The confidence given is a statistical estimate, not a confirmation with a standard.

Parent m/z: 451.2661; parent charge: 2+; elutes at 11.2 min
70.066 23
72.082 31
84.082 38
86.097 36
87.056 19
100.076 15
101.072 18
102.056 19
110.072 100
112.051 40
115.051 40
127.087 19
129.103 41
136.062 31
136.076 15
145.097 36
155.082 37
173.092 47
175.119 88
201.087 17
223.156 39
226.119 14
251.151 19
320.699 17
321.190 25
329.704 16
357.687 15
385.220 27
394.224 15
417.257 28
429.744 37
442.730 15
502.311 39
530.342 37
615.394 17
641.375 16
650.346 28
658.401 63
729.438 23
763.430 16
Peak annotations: 72.08 [imm V]; 145.10 [a2]; 155.08 [b2-H2O]; 173.09 [b2]; 175.12 [y1]; 226.12 [b3-H2O]; 321.19 [y6-NH3++]; 329.70 [y6++]; 502.31 [y4]; 641.38 [y6-NH3]; 658.40 [y6]; 729.44 [y7]
Peptide call: ATAGVVK(carb)GR (moderate, 75%) / other (very low, 25%)
Observed mass: 900.518 Da

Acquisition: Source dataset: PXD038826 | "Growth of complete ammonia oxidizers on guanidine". Species sampled: Candidatus Nitrospira inopinata. The protein sample was treated with trypsin for digestion. The mass spectrometer used was Q Exactive HF, with HCD as the fragmentation method.